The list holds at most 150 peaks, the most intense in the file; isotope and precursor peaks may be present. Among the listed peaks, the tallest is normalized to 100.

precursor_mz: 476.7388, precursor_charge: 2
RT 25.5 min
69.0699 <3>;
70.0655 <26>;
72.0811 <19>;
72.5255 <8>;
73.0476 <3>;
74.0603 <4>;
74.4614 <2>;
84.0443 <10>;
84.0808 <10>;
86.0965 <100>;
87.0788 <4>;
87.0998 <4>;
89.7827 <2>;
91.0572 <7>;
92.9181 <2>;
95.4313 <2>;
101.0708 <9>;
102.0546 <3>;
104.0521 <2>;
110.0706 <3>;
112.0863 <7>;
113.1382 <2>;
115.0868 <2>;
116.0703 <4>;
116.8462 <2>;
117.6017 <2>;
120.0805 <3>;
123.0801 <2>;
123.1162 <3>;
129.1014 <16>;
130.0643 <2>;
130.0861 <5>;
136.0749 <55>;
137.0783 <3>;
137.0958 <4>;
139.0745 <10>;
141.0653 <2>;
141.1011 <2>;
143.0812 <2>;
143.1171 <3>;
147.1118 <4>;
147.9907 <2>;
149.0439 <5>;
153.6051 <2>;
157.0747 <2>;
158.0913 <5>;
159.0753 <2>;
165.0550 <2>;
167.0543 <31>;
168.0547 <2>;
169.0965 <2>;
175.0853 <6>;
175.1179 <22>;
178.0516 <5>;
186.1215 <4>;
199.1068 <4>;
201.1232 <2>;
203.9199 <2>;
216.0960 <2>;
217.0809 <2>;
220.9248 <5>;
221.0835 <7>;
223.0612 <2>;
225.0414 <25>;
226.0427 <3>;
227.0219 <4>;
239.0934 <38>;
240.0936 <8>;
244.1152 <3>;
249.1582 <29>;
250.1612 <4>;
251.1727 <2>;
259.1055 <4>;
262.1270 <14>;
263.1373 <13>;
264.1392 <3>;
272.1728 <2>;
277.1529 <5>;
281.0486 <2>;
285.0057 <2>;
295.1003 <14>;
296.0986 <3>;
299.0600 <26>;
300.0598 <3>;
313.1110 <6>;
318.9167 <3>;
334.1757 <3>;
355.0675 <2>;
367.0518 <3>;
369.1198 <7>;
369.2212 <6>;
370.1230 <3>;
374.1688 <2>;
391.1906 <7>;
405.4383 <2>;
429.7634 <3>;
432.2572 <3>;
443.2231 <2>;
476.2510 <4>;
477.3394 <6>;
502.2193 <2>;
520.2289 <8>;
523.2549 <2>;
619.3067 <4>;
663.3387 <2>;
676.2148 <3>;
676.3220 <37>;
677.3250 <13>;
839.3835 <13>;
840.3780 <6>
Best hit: IYGVESER
Assignment confidence: 0.99
Modified residues: none
Formula: C41H65N11O15
Calculated mass: 951.4662 Da
Explained intensity: 43%
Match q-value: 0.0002
Taxon: Nitrospira moscoviensis
Stretches of unproven order: S6-E7
Peak labels: 175.1179 (y1) | 391.1906 (y3) | 520.2289 (y4) | 619.3067 (y5) | 676.3220 (y6) | 839.3835 (y7) | 277.1529 (b2) | 334.1757 (b3) | 158.0913 (y1-NH3) | 374.1688 (y3-NH3) | 502.2193 (y4-H2O) | 249.1582 (a2) | 72.0811 (immonium V) | 84.0443 (immonium E-H2O) | 86.0965 (immonium L/I) | 102.0546 (immonium E) | 112.0863 (immonium R-NH3) | 136.0749 (immonium Y) | 87.0998 (immonium L/I M+1) | 137.0783 (immonium Y M+1) | 250.1612 (a2 M+1) | 677.3250 (y6 M+1)

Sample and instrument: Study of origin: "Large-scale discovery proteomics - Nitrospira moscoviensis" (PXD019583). Source organism: Nitrospira moscoviensis. Recorded for this sample: run type: fraction series; strain: M-1; genome: NZ_CP011801.1; material: cells; medium: NOB mineral salts medium with nitrite; setting: membrane bioreactor, steady state; extract: soluble protein fraction, high pH reversed-phase fractionated; fraction: high pH fraction 2. Proteins were cut into peptides with trypsin. Mass spectrometer: Q Exactive.